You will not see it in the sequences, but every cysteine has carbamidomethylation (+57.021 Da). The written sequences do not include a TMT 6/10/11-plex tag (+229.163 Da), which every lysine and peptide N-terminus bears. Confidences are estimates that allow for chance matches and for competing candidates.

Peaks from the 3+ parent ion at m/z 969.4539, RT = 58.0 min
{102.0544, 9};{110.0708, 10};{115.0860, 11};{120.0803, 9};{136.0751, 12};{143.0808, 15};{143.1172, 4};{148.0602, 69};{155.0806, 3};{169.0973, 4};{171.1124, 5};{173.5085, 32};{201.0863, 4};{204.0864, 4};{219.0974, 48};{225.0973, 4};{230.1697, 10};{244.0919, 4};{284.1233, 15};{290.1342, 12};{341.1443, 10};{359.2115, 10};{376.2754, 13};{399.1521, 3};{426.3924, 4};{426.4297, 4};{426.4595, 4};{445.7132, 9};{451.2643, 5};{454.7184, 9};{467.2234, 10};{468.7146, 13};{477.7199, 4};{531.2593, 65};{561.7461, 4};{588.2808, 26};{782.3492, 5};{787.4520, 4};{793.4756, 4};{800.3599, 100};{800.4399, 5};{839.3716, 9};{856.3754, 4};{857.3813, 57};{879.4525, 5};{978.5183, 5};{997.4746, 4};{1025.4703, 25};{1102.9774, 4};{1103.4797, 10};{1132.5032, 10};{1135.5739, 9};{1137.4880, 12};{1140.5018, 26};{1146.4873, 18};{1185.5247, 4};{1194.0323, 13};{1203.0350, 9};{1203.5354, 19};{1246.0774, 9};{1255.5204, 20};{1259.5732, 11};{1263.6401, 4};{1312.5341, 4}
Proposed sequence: EGDGPDGPADDGAGAQADLEHSLLVAAE (secure, 99%)
Molecular formula: C118[13C]4H189N32[15N]O49 | Monoisotopic mass: 2905.3416 Da | Mass error: -0.6 ppm | Matched intensity: 79% | Source protein: Pro-opiomelanocortin (POMC, P01189) | Residues: 187-214 | Neutral mass: 2905.340 Da | Termini: one end was not made by the enzyme
Ion assignments:
{102.0544, 9} (Imm-E);{110.0708, 10} (Imm-H);{115.0860, 11} (internal AA-CO);{120.0803, 9} (none);{136.0751, 12} (none);{143.0808, 15} (internal AA);{143.1172, 4} (internal VA-CO);{148.0602, 69} (y1);{155.0806, 3} (internal GP);{169.0973, 4} (internal PA);{171.1124, 5} (internal VA);{173.5085, 32} (none);{201.0863, 4} (y2-H2O);{204.0864, 4} (none);{219.0974, 48} (y2);{225.0973, 4} (internal HS);{230.1697, 10} (intact tag);{244.0919, 4} (internal DGA);{284.1233, 15} (internal PAD);{290.1342, 12} (y3);{341.1443, 10} (internal DGPA);{359.2115, 10} (b1);{376.2754, 13} (none);{399.1521, 3} (internal PADD);{426.3924, 4} (none);{426.4297, 4} (none);{426.4595, 4} (none);{445.7132, 9} (none);{451.2643, 5} (internal HSLL);{454.7184, 9} (none);{467.2234, 10} (internal LEHS);{468.7146, 13} (none);{477.7199, 4} (none);{531.2593, 65} (b3);{561.7461, 4} (none);{588.2808, 26} (b4);{782.3492, 5} (b6-H2O);{787.4520, 4} (none);{793.4756, 4} (none);{800.3599, 100} (b6);{800.4399, 5} (none);{839.3716, 9} (b7-H2O);{856.3754, 4} (none);{857.3813, 57} (b7);{879.4525, 5} (none);{978.5183, 5} (none);{997.4746, 4} (a9);{1025.4703, 25} (b9);{1102.9774, 4} (b21^2);{1103.4797, 10} (b21^2 M+1);{1132.5032, 10} (none);{1135.5739, 9} (none);{1137.4880, 12} (b22-H2O^2);{1140.5018, 26} (b10);{1146.4873, 18} (b22^2);{1185.5247, 4} (none);{1194.0323, 13} (b23-H2O^2);{1203.0350, 9} (b23^2);{1203.5354, 19} (b23^2 M+1);{1246.0774, 9} (none);{1255.5204, 20} (b11);{1259.5732, 11} (b24^2);{1263.6401, 4} (none);{1312.5341, 4} (b12)

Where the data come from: The sample was prepared from Homo sapiens. The sample: material: pituitary tumour tissue; clinical group: non-functioning pituitary tumour; extract: TiO2 phosphopeptide enrichment; tmt channels: non-invasive/non-recurrent (126), invasive (127, 129), recurrent (130); fraction: bRPLC fraction 12. Protease for the digest: trypsin. Acquisition: HCD on LTQ Orbitrap.